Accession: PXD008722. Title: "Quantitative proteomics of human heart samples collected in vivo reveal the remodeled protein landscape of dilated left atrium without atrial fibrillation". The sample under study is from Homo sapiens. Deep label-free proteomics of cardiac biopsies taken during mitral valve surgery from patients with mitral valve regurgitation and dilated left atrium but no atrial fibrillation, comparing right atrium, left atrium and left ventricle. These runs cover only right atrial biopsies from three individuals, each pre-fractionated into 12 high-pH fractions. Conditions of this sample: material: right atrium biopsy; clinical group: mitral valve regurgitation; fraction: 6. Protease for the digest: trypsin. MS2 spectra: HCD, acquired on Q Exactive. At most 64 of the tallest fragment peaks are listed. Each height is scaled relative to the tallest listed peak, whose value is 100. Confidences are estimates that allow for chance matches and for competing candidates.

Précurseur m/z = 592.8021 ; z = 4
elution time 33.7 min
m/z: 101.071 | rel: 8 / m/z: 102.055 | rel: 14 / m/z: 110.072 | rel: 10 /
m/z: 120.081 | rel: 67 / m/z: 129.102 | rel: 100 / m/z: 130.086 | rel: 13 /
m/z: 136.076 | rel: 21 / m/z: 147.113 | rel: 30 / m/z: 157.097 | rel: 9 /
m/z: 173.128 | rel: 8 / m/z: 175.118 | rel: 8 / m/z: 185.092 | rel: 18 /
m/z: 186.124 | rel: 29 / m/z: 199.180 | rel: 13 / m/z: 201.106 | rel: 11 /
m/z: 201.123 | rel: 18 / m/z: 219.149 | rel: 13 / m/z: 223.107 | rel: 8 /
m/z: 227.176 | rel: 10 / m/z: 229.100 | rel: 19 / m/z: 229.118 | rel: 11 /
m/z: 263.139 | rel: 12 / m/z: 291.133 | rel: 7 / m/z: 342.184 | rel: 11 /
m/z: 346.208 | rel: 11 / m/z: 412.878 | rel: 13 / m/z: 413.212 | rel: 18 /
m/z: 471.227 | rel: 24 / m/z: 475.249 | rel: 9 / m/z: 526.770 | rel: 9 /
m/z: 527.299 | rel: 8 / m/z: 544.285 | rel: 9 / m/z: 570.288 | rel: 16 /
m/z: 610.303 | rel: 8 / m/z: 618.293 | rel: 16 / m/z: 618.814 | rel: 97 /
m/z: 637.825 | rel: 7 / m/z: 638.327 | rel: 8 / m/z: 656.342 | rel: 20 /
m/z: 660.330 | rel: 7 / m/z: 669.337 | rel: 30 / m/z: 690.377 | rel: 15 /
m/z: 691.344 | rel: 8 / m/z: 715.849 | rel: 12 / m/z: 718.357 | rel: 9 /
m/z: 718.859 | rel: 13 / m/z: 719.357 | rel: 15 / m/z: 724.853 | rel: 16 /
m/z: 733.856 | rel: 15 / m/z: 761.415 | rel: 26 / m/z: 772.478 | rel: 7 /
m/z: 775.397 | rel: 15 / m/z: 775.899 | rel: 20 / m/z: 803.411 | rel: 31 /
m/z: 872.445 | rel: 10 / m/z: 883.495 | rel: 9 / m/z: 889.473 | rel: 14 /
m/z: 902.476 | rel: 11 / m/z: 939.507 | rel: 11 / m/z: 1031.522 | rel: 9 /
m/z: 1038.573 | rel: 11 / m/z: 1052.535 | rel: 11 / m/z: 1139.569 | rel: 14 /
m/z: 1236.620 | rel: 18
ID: GKPMLEFVETPSYQASKEAQK 0.99
PTMs: none; Formula: C105H166N26O34S; Monoisotopic mass: 2367.1780 Da; Intensity explained: 79%; Cleavages seen: 15 of 20; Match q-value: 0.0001; Neutral mass: 2367.179 Da
Explained peaks: 101.071 (Q immonium), 102.055 (E immonium), 120.081 (F immonium), 129.102 (y1-H2O), 130.086 (y1-NH3), 136.076 (Y immonium), 147.113 (y1), 157.097 (internal PS-CO), 185.092 (internal PS), 186.124 (b2), 201.106 (internal PM-CO), 201.123 (internal VE-CO), 229.100 (internal PM), 229.118 (internal VE), 342.184 (internal PML), 346.208 (y3), 412.878 (y11+++), 413.212 (y11+++ isotope), 471.227 (internal PMLE), 475.249 (y4), 526.770 (y9++), 527.299 (b5), 570.288 (y10++), 610.303 (y11-NH3++), 618.293 (internal PMLEF), 618.814 (y11++), 638.327 (b6-H2O), 656.342 (b6), 660.330 (y12-H2O++), 669.337 (y12++), 690.377 (y6), 724.853 (y13-H2O++), 733.856 (y13++), 761.415 (y7), 803.411 (b7), 872.445 (y8-NH3), 889.473 (y8), 902.476 (b8), 1031.522 (b9), 1052.535 (y9), 1139.569 (y10), 1236.620 (y11)